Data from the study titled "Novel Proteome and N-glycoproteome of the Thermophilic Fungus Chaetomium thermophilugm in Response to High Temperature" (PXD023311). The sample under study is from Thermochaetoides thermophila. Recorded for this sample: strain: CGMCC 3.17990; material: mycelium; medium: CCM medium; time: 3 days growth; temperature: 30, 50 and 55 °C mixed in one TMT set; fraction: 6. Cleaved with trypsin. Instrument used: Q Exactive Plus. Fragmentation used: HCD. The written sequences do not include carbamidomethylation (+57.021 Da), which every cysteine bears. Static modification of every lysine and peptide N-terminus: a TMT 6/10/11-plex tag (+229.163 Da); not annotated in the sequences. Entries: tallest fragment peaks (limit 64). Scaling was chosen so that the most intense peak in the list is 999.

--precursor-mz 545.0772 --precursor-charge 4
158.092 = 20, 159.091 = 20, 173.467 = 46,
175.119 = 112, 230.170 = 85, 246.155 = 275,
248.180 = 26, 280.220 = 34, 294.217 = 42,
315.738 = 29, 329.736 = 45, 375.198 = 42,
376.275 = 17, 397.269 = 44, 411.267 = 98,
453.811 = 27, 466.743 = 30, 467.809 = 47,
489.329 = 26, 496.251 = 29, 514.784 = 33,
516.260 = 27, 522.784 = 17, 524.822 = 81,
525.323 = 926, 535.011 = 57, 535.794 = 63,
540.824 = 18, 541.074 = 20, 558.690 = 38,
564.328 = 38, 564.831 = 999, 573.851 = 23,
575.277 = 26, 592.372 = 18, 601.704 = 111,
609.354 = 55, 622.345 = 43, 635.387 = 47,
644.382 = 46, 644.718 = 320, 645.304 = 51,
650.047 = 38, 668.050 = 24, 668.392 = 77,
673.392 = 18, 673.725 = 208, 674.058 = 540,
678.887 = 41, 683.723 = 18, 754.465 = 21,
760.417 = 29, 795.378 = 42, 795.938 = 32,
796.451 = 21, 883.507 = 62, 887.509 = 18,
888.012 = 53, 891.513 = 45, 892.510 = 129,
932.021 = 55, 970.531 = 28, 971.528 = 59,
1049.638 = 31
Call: KAYIDPVKAEEAR
Match probability: 99%
Monoisotopic mass: 2176.2824 Da
Cleavages seen: 11 of 12
From protein: Putative heat shock protein (CTHT_0055270, G0SBY8)
Location: 383-395
Precursor neutral mass: 2176.280 Da
Stretches of unproven order: V7-K8
Assigned peaks:
mz,ion
175.12,y1
246.16,y2
375.20,y3
575.28,y5
564.83,y8^2
622.35,y9^2
678.89,y10^2
760.42,y11^2
795.94,y12^2
294.22,b1^2
329.74,b2^2
411.27,b3^2
467.81,b4^2
1049.64,b5
525.32,b5^2
573.85,b6^2
535.01,b8^3
558.69,b9^3
601.70,b10^3
644.72,b11^3
668.39,b12^3
158.09,y1-17
540.82,precursor-17^4
754.47,int(PVKAE)
883.51,int(PVKAEE)
230.17,whole tag
541.07,precursor-17^4 13C